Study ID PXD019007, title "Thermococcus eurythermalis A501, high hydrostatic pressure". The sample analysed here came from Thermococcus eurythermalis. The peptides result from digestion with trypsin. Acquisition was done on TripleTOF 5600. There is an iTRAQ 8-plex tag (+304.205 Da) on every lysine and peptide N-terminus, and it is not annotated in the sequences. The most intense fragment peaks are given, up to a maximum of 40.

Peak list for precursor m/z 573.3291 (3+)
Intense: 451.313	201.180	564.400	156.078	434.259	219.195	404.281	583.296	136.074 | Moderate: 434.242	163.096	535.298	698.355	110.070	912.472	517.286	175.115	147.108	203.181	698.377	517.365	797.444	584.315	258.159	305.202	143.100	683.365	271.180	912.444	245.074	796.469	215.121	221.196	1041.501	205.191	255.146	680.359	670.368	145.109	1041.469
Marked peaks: 451.313 (y1), 564.400 (y2), 434.259 (b1), 535.298 (b2), 698.377 (b3), 797.444 (b4), 912.472 (b5), 1041.501 (b6), 517.286 (b2-18), 680.359 (b3-18), 670.368 (a3), 136.074 (immonium Y)
Potential peptides:
- ETYVDEILK (confidence 0.99)
PTMs: only the fixed ones; Formula: C64[13C]14H128N16[15N]2O24; Error: -6.1 ppm; Protein: Transcription termination factor FttA (fttA, A0A097QTR8); Protein positions: 5-13; Observed mass: 1716.965 Da